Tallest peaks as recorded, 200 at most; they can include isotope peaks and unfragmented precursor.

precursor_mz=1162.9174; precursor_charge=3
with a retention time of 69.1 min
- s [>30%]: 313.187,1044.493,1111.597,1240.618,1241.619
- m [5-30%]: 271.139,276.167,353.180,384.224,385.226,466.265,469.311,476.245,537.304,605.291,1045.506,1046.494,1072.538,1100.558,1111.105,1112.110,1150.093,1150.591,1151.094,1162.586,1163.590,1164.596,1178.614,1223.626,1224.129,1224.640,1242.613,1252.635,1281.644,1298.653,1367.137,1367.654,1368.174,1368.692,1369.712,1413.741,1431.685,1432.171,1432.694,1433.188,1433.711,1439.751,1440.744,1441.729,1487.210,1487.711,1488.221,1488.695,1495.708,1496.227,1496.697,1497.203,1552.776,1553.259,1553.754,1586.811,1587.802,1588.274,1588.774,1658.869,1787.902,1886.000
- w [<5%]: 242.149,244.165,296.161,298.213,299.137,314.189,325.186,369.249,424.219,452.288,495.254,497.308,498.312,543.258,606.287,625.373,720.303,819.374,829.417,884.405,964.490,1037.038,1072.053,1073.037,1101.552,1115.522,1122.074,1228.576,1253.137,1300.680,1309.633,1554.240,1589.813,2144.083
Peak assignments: y2 +TR (276.167), y4 +AE (476.245), y5 +E (605.291), y6 +D (720.303), y7 +V (819.374), y9 +PQ (1044.493), y11 +PV (1240.618), y13 +AK (1439.751), y14 +F (1586.811), y15++ +A (829.417), y17 +VE (1886.000), y19++ +AW (1072.053), y21++ +GV (1150.093), y22++ +F (1223.626), y23++ +D[+57.0215] (1309.633), y24++ +D (1367.137), y25++ +E (1431.685), y26++ +Q (1495.708), y28++ +AL (1587.802), b3 +LAQ (313.187), b4 +A (384.224), b5 +L (497.308), b6 +Q (625.373), b26++ (1441.729), y26-NH3++ (1487.210), b3-NH3 (296.161), b20-NH3++ (1115.522), b26-H2O++ (1432.694), a5 (469.311), internal-LQ (242.149), internal-AQA (271.139), internal-VPQ (325.186), b3 isotope (314.189), b4 isotope (385.226), y9 isotope (1045.506), y21++ isotope (1150.591), y21++ 2nd isotope (1151.094), y22++ isotope (1224.129), y22++ 2nd isotope (1224.640), y11 isotope (1241.619), y11 2nd isotope (1242.613), b26-H2O++ isotope (1433.188), y13 isotope (1440.744), y26-NH3++ isotope (1487.711), y26-NH3++ 2nd isotope (1488.221)
Suggested sequence: LAQALQEDD[+57.0215]FGVAWVEAFAKPVPQVDEAETR, probability 0.45; or LAQALQED[+57.0215]DFGVAWVEAFAKPVPQVDEAETR, probability 0.10; or LAQALQEDDFGVAWVE[+57.0215]AFAKPVPQVDEAETR, probability 0.10; or LAQALQE[+57.0215]DDFGVAWVEAFAKPVPQVDEAETR, probability 0.10; or something else, probability 0.25
Measured neutral mass: 3485.730 Da

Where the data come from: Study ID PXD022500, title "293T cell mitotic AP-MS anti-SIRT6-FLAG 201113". The analysed material came from Homo sapiens. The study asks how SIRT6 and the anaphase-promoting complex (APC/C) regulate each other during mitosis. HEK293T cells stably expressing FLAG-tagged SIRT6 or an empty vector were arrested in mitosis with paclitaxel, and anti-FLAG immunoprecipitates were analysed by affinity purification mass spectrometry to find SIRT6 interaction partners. The sample: strain: HEK293T; material: cells; treatment: paclitaxel (mitotic arrest); time: mitosis; medium: DMEM with 10% fetal bovine serum; extract: anti-FLAG immunoprecipitation, in-gel digest. The sample was digested using trypsin. Spectra from Q Exactive HF, fragmentation method HCD.